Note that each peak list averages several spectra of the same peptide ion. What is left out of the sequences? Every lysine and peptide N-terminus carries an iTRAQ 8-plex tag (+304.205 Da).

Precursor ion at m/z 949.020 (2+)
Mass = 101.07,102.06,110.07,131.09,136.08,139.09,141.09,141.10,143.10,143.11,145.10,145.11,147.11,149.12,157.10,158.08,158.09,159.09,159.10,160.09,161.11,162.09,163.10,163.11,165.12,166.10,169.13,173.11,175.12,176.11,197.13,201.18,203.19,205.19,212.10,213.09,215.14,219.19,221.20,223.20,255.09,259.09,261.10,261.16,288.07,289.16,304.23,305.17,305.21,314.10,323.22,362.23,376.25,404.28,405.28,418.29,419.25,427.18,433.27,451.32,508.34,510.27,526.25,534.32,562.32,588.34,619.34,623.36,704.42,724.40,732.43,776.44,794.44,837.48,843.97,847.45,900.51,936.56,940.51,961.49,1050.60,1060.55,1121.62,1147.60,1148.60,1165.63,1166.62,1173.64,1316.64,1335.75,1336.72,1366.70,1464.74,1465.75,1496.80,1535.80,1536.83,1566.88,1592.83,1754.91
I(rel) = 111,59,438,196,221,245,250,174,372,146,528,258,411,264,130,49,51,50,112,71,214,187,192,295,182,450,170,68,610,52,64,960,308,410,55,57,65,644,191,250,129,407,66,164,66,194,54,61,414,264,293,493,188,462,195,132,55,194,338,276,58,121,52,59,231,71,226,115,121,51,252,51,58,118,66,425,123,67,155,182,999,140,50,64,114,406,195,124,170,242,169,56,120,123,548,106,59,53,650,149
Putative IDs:
#1 GAEGLN(deam)NVITLSTFR 99%
Modified residues: deamidation on N6; Formula: C76[13C]7H137N22[15N]O27; Explained intensity: 34%; Bonds covered: 12 of 14; Protein match: Thiol peroxidase (tpx, P0A862); Residues: 96-110; Species: Escherichia coli
Matched peaks:
| m/z | ion |
|---|---|
| 175.12 | y1 +R |
| 510.27 | y4 +STF |
| 623.36 | y5 +L |
| 724.40 | y6 +T |
| 837.48 | y7 +I |
| 419.25 | y7(2+) |
| 936.56 | y8 +V |
| 1050.60 | y9 +N |
| 1165.63 | y10 +N(deam) |
| 1335.75 | y12 +GL |
| 1464.74 | y13 +E |
| 1535.80 | y14 +A |
| 362.23 | b1 +G |
| 433.27 | b2 +A |
| 562.32 | b3 +E |
| 619.34 | b4 +G |
| 732.43 | b5 +L |
| 847.45 | b6 +N(deam) |
| 961.49 | b7 +N |
| 1060.55 | b8 +V |
| 1173.64 | b9 +I |
| 158.09 | y1-NH3 |
| 305.17 | y2-NH3 |
| 1147.60 | y10-H2O |
| 1148.60 | y10-NH3 |
| 405.28 | a2 |
| 534.32 | a3 |
| 704.42 | a5 |
| 940.51 | precursor-NH3(2+) |
| 102.06 | E immonium |
| 305.21 | tag ion |
| 1166.62 | y10 iso1 |
| 1465.75 | y13 iso1 |
| 1536.83 | y14 iso1 |

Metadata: Biological source: Escherichia coli. Fragmentation type: HCD.